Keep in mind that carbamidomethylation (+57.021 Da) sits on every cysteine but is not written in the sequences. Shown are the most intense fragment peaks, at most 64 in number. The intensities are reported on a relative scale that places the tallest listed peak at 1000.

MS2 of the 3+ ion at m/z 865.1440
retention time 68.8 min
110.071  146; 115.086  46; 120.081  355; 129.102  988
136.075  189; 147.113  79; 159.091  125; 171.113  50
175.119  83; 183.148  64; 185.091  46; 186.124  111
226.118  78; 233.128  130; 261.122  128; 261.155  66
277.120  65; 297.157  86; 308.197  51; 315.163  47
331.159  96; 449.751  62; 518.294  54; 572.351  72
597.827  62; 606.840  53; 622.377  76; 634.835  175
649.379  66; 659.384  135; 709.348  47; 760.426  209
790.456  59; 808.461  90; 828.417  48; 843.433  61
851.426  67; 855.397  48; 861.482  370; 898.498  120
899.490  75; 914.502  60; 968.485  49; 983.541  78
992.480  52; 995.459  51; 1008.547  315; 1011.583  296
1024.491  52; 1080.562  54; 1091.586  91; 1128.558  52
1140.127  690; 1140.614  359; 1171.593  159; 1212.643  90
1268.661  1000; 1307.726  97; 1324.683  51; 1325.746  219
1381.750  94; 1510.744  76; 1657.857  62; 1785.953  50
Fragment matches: 175.12 is y1, 572.35 is y5, 659.38 is y6, 760.43 is y7, 861.48 is y8, 1008.55 is y9, 1268.66 is y11, 634.84 is y11 2+, 1381.75 is y12, 1657.86 is y14, 1785.95 is y15, 1091.59 is y19 2+, 1140.13 is y20 2+, 315.16 is b3, 808.46 is b8, 606.84 is b11 2+, 1325.75 is b12, 297.16 is b3-H2O, 790.46 is b8-H2O, 597.83 is b11-H2O 2+, 1307.73 is b12-H2O, 171.11 is int GI, 186.12 is int GK, 233.13 is int PY-CO, 261.12 is int PY, 277.12 is int FE, 308.20 is int PPI, 518.29 is int KFEI, 120.08 is imm F, 136.08 is imm Y
Assignment: EGKPPISVKFEIPYFTTSGIQVR
How sure: 90%
Modifications: none
Chemical formula: C121H189N29O34
Bonds covered: 12 of 22
Neutral mass: 2592.410 Da
Residues whose order the peaks leave open: E1-K3, P5-V8, F10-E11, P13-Y14, G19-V22

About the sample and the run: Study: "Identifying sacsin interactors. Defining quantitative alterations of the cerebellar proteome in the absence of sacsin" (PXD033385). Species listed for the study: Homo sapiens and Mus musculus. Conditions of this sample: strain: C57BL/6; material: cerebellum; genotype: Sacs knockout; extract: whole tissue lysate (8 M urea); method: Orbitrap Exploris 480. The protein sample was treated with trypsin for digestion. Method used for fragmentation: HCD.